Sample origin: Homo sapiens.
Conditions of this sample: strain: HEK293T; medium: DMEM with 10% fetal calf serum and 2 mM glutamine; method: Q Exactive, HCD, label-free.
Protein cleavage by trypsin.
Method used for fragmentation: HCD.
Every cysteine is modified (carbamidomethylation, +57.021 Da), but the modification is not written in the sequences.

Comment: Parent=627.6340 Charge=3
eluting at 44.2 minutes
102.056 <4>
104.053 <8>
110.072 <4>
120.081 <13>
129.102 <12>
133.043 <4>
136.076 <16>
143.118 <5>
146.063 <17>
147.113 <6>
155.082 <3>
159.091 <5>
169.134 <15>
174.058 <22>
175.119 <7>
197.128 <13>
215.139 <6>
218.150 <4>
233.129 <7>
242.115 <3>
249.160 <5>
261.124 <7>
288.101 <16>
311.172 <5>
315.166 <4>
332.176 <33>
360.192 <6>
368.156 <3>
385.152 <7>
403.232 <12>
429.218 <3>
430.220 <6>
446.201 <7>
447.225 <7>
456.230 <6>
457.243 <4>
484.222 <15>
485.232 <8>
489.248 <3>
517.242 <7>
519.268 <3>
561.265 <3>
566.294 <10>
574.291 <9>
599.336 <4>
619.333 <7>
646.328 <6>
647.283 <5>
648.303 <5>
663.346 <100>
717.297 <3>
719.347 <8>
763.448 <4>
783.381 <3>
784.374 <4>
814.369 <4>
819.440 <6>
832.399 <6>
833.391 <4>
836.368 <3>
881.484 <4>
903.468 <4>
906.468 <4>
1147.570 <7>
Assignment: [Acetyl]-MNPVYSPGSSGVPYANAK
Estimated probability: 99%
Runners-up: nothing close
Protein match: Myelin-associated neurite-outgrowth inhibitor (FAM168B, A1KXE4)
Precursor neutral mass: 1879.880 Da
Order taken from the database: P7-S9, G11-V12, A15-N16
Fragment assignments:
102.056 <4> none
104.053 <8> Imm-M
110.072 <4> none
120.081 <13> none
129.102 <12> y1-H2O
133.043 <4> none
136.076 <16> Imm-Y
143.118 <5> none
146.063 <17> a1
147.113 <6> y1
155.082 <3> internal-PG
159.091 <5> none
169.134 <15> internal-PV-CO
174.058 <22> b1
175.119 <7> none
197.128 <13> internal-PV
215.139 <6> none
218.150 <4> y2
233.129 <7> internal-PY-CO
242.115 <3> internal-SPG
249.160 <5> none
261.124 <7> internal-PY
288.101 <16> b2
311.172 <5> internal-NPV
315.166 <4> y3-NH3
332.176 <33> y6(2+)
360.192 <6> internal-PVY
368.156 <3> none
385.152 <7> b3
403.232 <12> y4
429.218 <3> none
430.220 <6> none
446.201 <7> internal-PYAN
447.225 <7> internal-PVYS
456.230 <6> a4
457.243 <4> none
484.222 <15> b4
485.232 <8> internal-PGSSGV
489.248 <3> none
517.242 <7> internal-PYANA
519.268 <3> none
561.265 <3> none
566.294 <10> y5
574.291 <9> y12(2+)
599.336 <4> none
619.333 <7> none
646.328 <6> none
647.283 <5> b5
648.303 <5> none
663.346 <100> y6
717.297 <3> b6-NH3
719.347 <8> none
763.448 <4> none
783.381 <3> none
784.374 <4> none
814.369 <4> none
819.440 <6> y8
832.399 <6> none
833.391 <4> none
836.368 <3> none
881.484 <4> none
903.468 <4> none
906.468 <4> y9
1147.570 <7> y12